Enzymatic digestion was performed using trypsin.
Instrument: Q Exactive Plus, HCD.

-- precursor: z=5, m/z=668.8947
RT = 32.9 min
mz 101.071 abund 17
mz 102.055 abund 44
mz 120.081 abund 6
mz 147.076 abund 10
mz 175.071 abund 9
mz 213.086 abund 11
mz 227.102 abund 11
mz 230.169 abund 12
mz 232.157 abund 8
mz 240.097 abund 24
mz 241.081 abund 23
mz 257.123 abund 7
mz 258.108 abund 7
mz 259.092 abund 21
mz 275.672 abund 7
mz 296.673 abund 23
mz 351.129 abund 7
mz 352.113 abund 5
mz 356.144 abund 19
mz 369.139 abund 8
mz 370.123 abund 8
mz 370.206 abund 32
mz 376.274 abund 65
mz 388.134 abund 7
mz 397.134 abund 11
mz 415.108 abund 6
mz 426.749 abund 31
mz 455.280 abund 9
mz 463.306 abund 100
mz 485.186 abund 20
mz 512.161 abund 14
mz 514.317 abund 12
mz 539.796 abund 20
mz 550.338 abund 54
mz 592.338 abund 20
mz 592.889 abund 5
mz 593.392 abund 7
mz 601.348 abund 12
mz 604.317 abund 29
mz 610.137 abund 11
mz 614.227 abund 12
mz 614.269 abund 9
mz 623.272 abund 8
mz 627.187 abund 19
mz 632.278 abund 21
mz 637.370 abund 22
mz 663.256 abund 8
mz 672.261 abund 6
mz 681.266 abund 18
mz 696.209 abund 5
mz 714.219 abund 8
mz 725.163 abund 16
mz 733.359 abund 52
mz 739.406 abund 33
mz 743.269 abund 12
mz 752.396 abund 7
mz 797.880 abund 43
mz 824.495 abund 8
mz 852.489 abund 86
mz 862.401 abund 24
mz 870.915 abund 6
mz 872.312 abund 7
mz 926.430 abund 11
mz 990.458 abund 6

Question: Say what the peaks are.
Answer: {"y2": 463.306, "b6": 852.489, "y1": 376.274, "y3": 550.338, "b11²⁺": 733.359, "immonium E": 102.055, "b12²⁺": 797.880, "b5": 739.406, "b5²⁺": 370.206, "b6²⁺": 426.749, "b9²⁺": 604.317, "b13²⁺": 862.401, "int EQ-H2O": 240.097, "int EE-H2O": 241.081, "b4²⁺": 296.673, "y4": 637.370, "int EE": 259.092, "y10-H3PO4²⁺": 632.278, "int PEEE": 485.186, "b4": 592.338, "b8²⁺": 539.796, "int PEE": 356.144, "y10²⁺": 681.266, "immonium Q": 101.071, "int PDS(ph)DDD": 725.163, "tag ion": 230.169, "int PEEEE": 614.227, "int PEEEEE": 743.269, "b14²⁺": 926.430, "int PDS(ph)DD": 610.137, "int PE": 227.102, "int PD": 213.086, "int SS-CO": 147.076, "b3": 455.280, "int SS": 175.071, "int EEE-H2O": 370.123, "y2²⁺": 232.157, "a6": 824.495, "y5": 752.396, "int QQ": 257.123, "int EQ": 258.108, "int EEE": 388.134, "y3²⁺": 275.672, "b15²⁺": 990.458, "immonium F": 120.081, "y10-H2O²⁺": 672.261}

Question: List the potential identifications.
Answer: (tmt)-GPAHFLPEEEEEEQQPDS(ph)DDDSSSK(tmt) - confident

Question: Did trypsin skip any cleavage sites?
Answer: Count: 0.

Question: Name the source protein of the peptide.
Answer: UPF0690 protein C1orf52 homolog (zgc:65873, Q7SZP2), residues 145 to 169.

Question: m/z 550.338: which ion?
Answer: m/z 550.338 corresponds to y3, i.e. the last 3 residues (SSK), charge 1+.